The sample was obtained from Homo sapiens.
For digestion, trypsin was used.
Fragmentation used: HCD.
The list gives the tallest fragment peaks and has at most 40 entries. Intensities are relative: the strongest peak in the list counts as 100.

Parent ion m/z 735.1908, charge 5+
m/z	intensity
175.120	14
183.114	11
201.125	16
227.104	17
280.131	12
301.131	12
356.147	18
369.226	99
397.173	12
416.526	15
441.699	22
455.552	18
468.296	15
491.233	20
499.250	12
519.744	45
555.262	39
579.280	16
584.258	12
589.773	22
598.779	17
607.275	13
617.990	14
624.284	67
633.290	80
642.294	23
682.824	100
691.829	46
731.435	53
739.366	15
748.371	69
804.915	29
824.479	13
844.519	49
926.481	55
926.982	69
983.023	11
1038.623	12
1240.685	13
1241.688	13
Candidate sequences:
1. HYASHTGGAVGASSVLLVLPEELDTETINNKVPPR (99%)
Mods: none; Elemental formula: C161H259N45O53; Theoretical neutral mass: 3670.8955 Da; Error: +6.0 ppm; Explained intensity: 74%; Backbone bonds with an ion: 16 of 34; Observed mass: 3670.918 Da; Residues the ladder does not order: H1-Y2, A3-A9, P20-I28, N29-K31
Annotation: y(1) 175.120 | int. PE 227.104 | b(2) 301.131 | int. PEE 356.147 | y(3) 369.226 | b(8)-H2O(2+) 397.173 | b(9)(2+) 441.699 | y(4) 468.296 | b(10)(2+) 491.233 | b(16)(3+) 499.250 | b(11)(2+) 519.744 | b(12)(2+) 555.262 | int. PEELD 584.258 | b(13)-H2O(2+) 589.773 | b(13)(2+) 598.779 | y(16)(3+) 617.990 | b(14)-H2O(2+) 633.290 | b(14)(2+) 642.294 | b(15)-H2O(2+) 682.824 | b(15)(2+) 691.829 | b(16)-H2O(2+) 739.366 | b(16)(2+) 748.371 | b(17)(2+) 804.915 | y(7) 824.479 | y(16)(2+) 926.481 | y(16)(2+) isotope 926.982 | y(17)(2+) 983.023